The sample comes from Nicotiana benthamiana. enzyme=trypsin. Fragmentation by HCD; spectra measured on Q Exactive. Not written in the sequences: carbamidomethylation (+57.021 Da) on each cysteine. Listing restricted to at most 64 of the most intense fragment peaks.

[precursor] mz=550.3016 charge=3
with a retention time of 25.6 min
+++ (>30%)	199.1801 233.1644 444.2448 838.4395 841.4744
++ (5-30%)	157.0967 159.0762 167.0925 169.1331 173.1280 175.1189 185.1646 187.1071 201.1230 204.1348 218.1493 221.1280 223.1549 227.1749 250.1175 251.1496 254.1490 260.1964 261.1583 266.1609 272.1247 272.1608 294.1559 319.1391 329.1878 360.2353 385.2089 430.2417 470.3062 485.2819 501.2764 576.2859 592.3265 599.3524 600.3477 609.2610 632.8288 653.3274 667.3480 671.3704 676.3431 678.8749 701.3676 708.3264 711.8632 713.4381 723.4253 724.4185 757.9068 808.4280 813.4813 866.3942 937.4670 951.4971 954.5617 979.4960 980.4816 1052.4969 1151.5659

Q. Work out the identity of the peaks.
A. a2 = 199.1801, y4 = 444.2448, y13++ = 711.8632, b2 = 227.1749, y2 = 218.1493, y9 = 1052.4969, int(IAS-H2O) = 254.1490, y2-NH3 = 201.1230, y12++ = 676.3431, y10++ = 576.2859, y7 = 808.4280, y10 = 1151.5659, int(IAS) = 272.1608, y6 = 671.3704, y8 = 937.4670, y11++ = 632.8288, int(AS) = 159.0762

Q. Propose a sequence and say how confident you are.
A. LIASLVDEHNIPEAK (prob. 0.99)

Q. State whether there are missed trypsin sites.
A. There are none.

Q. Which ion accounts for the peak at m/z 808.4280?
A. Ion y7 is the peak at m/z 808.4280: the last 7 residues (HNIPEAK), charge 1+.

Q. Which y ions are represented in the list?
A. y2, y4, y6, y7, y8, y9, y10, y11, y12 and y13.